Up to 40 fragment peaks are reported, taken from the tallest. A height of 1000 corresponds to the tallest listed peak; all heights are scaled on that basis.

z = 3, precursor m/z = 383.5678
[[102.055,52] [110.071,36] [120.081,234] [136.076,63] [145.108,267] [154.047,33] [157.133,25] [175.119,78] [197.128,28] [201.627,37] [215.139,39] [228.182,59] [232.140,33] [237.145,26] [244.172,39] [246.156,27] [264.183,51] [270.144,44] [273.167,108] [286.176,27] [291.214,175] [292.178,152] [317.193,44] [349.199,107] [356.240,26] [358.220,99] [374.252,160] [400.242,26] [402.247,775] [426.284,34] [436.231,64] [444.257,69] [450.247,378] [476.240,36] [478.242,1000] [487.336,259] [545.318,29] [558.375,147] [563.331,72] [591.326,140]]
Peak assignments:
mz,ion
291.214,y_1
374.252,y_2
487.336,y_3
244.172,y_3++
558.375,y_4
292.178,b_1
349.199,b_2
478.242,b_3
591.326,b_4
356.240,y_2-H2O
264.183,a_1
450.247,a_3
563.331,a_4
197.128,LT[Dehydrated] internal
102.055,E immonium
120.081,F immonium
145.108,intact tag
Rank 1: [iTRAQ4plex]-FGELALT[Dehydrated]K[iTRAQ4plex] (good, 90%)
Mods: an iTRAQ 4-plex tag on the N-terminus, dehydration on T7 and an iTRAQ 4-plex tag on K8
Chemical formula: C49[13C]6H89N11[15N]2O13
Explained intensity: 64%
Bond coverage: 7 of 7
From protein: Trifunctional enzyme subunit alpha, mitochondrial (Hadha, Q8BMS1)
Position in protein: 327-334

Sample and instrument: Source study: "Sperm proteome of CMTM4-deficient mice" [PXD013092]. Source organism: Mus musculus. Sample conditions: material: sperm; itraq mix: Cmtm4 knockout and wild type. Digestion of the proteins employed trypsin. MS instrument: Q Exactive.